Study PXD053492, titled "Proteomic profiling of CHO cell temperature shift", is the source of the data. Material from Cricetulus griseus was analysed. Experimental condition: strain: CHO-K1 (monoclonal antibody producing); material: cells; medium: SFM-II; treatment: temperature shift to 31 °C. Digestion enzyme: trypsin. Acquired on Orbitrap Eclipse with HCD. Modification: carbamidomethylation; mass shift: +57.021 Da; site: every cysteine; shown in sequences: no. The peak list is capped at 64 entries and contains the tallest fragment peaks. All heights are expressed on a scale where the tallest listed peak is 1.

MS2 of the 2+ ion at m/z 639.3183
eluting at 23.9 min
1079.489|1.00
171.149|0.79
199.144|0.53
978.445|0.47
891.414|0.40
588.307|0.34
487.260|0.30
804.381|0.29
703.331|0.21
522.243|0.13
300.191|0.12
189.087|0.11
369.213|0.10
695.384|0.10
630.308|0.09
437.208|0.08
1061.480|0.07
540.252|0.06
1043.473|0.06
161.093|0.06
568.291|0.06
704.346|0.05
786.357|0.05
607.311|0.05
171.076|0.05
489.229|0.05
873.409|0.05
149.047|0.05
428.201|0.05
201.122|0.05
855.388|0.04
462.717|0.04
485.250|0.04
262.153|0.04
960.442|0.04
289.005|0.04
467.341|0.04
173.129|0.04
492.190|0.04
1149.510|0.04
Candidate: VVTSSTDTPQSR
Match confidence: almost certain
Lower-ranked matches: none
Mods: none
Bonds covered: 8 of 11
Order taken from the database: P9-Q10, S11-R12
Fragment ions: y2+ at 262.153, y4+ at 487.260, y5+ at 588.307, y6+ at 703.331, y7+ at 804.381, y8+ at 891.414, y9+ at 978.445, y10+ at 1079.489, y10++ at 540.252, b2+ at 199.144, b3+ at 300.191, y8-H2O+ at 873.409, y8-H2O++ at 437.208, y9-H2O+ at 960.442, y10-H2O+ at 1061.480, b4-H2O+ at 369.213, a2+ at 171.149, prec-H2O++ at 630.308, internal-TS-CO at 161.093, internal-TS-H2O at 171.076, internal-VT-CO at 173.129, internal-TS at 189.087, internal-VT at 201.122